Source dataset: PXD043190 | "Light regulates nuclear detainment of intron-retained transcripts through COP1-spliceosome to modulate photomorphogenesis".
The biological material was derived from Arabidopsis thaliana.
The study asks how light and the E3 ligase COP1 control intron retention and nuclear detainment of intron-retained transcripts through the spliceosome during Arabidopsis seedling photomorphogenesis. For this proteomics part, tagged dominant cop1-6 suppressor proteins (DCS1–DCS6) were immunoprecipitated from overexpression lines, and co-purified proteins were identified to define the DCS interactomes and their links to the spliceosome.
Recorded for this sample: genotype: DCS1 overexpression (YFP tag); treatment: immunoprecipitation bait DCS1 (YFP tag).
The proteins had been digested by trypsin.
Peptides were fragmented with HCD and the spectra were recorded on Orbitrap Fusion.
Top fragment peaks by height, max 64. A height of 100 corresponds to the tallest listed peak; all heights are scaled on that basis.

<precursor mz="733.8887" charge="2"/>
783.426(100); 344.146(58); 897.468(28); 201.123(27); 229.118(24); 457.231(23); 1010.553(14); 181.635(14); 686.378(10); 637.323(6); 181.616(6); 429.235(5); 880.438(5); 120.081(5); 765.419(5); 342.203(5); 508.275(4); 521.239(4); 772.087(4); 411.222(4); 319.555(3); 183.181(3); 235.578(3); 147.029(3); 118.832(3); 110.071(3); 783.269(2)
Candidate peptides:
* DIDLLNPPAELEK 0.99
Mods: none | Elemental formula: C65H107N15O23 | Share of listed intensity explained: 86% | Backbone bonds with an ion: 6 of 12 | Termini: one end was not made by the enzyme | Order not shown by the fragments: D1-I2, P8-K13
Annotation: y7 783.43; b3 344.15; y8 897.47; a2 201.12; b2 229.12; b4 457.23; y9 1010.55; y6 686.38; internal PPAELE 637.32; a4 429.24; y8-17 880.44; y7-18 765.42; internal IDL 342.20; internal PPAEL 508.28; internal PAEL 411.22